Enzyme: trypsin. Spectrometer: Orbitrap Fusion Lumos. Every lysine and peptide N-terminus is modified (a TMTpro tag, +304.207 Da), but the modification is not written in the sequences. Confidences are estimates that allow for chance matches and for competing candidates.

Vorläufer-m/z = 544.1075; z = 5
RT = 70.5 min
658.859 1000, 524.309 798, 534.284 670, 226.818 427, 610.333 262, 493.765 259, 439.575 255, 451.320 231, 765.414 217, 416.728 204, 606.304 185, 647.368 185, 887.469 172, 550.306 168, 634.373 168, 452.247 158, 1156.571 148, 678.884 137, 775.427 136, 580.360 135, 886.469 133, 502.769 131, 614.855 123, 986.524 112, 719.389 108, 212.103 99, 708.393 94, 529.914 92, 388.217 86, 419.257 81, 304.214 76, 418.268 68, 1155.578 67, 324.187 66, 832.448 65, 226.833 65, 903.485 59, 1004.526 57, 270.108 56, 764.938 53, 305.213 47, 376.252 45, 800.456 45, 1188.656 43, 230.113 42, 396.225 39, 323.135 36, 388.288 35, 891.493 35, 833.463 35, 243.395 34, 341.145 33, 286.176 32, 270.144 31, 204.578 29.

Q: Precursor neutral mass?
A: Multiplying (m/z − 1.00728) by 5 gives a neutral mass of 2715.501 Da.

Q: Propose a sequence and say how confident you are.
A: NDLQGATLAIVPGDPDRVEK [high, 99%]

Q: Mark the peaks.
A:
mz,ion
212.10,internal-GAT-H2O
230.11,internal-GAT
270.11,internal-PGD
286.18,internal-ATL
305.21,tag ion
388.22,y(7)^3+
418.27,y(4)^2+
419.26,b(1)
439.58,y(9)^3+
451.32,y(1)
524.31,y(6)^2+
534.28,b(2)
580.36,y(2)
610.33,y(8)^2+
647.37,b(3)
658.86,y(9)^2+
708.39,y(10)^2+
764.94,y(11)^2+
775.43,b(4)
800.46,y(12)^2+
832.45,b(5)
903.49,b(6)
986.52,b(7)-H2O
1004.53,b(7)
1188.66,b(9)

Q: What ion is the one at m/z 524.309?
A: At m/z 524.309: y(6)^2+, corresponding to the last 6 residues (PDRVEK), charge 2+.

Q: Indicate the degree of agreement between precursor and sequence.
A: Calculated m/z: 544.1083; error: -1.5 ppm.